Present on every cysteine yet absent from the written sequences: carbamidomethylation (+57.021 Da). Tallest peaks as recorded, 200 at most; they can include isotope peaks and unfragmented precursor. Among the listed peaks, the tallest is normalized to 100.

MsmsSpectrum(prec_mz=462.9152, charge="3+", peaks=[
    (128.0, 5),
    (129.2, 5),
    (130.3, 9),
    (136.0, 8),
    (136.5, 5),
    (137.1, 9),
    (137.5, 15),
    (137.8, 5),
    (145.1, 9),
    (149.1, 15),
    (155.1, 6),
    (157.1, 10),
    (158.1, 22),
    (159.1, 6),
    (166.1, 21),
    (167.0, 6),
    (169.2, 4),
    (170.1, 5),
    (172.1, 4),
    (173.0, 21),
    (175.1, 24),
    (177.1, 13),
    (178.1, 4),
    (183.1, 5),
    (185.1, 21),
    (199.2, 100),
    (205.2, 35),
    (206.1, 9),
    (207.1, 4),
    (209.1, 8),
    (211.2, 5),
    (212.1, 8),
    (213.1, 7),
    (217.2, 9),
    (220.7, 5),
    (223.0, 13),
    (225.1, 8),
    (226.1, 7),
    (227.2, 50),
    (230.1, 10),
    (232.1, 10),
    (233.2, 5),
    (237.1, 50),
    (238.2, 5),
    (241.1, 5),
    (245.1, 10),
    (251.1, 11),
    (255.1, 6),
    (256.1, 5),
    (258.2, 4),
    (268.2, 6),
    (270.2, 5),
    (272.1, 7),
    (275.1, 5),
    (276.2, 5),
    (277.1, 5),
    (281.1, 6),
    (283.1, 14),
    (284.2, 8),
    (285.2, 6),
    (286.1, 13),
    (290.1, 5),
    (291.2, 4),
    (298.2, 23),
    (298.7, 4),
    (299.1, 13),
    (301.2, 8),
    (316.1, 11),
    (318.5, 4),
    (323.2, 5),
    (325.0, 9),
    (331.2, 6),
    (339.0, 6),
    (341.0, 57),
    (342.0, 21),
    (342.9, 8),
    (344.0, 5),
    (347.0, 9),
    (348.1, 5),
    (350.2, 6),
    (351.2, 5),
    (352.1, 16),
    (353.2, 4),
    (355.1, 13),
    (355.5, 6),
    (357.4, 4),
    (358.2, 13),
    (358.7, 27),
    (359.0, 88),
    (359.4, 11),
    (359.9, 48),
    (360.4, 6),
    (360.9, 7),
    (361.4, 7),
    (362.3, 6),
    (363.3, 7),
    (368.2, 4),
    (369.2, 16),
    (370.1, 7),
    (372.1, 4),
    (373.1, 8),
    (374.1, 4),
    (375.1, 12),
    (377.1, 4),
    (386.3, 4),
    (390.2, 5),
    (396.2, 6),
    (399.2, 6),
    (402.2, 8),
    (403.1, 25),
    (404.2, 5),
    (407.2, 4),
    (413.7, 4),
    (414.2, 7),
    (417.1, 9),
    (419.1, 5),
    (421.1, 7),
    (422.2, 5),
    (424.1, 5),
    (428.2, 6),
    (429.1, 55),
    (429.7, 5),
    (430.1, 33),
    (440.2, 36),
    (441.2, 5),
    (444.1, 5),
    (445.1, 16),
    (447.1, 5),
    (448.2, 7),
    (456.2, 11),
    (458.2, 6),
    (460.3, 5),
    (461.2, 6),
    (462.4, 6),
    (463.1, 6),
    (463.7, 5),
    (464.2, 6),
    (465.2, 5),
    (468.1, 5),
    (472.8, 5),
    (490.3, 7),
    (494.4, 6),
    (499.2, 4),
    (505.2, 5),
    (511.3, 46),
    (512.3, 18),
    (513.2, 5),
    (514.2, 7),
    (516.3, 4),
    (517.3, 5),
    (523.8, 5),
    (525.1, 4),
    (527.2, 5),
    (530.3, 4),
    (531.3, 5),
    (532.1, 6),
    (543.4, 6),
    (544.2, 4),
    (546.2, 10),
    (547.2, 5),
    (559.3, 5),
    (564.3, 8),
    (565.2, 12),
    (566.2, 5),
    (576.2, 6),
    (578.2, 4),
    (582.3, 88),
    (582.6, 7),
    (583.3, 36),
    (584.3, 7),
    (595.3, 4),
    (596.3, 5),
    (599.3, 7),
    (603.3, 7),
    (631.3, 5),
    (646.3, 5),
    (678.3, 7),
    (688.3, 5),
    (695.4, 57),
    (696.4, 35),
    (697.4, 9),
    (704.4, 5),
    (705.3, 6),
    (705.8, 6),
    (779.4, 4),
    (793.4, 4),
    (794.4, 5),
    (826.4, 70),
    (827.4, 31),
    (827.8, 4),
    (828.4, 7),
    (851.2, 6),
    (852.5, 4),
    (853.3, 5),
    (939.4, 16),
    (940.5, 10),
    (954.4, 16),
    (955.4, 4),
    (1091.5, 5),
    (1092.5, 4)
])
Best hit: FGATALMLAAAHGR
Probability: 99%
Could also be: -
Chemical formula: C61H99N19O16S
Monoisotopic mass: 1385.7238 Da
Mass error: -0.0 ppm
Cleavages seen: 11 of 13
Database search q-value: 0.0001
Source protein: Ankyrin (Tery_1000, Q117E6)
Residues: 72-85
Organism: Trichodesmium erythraeum
Order not shown by the fragments: F1-G2, T4-A5
Peaks accounted for:
mz,ion
175.1,y1
232.1,y2
369.2,y3
185.1,y3++
440.2,y4
511.3,y5
582.3,y6
695.4,y7
826.4,y8
939.4,y9
205.2,b2
276.2,b3
448.2,b5
157.1,y1-H2O
158.1,y1-NH3
352.1,y3-NH3
565.2,y6-NH3
177.1,a2
353.2,y3-NH3 isotope
441.2,y4 isotope
512.3,y5 isotope
566.2,y6-NH3 isotope
827.4,y8 isotope
940.5,y9 isotope

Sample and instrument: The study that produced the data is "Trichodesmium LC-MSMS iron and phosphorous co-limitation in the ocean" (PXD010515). The biological material was derived from Trichodesmium erythraeum IMS101. The sample: strain: IMS101. The protease here was trypsin. The mass spectrometer used for acquisition was Orbitrap Fusion. Fragment m/z values are accurate only to about 0.5.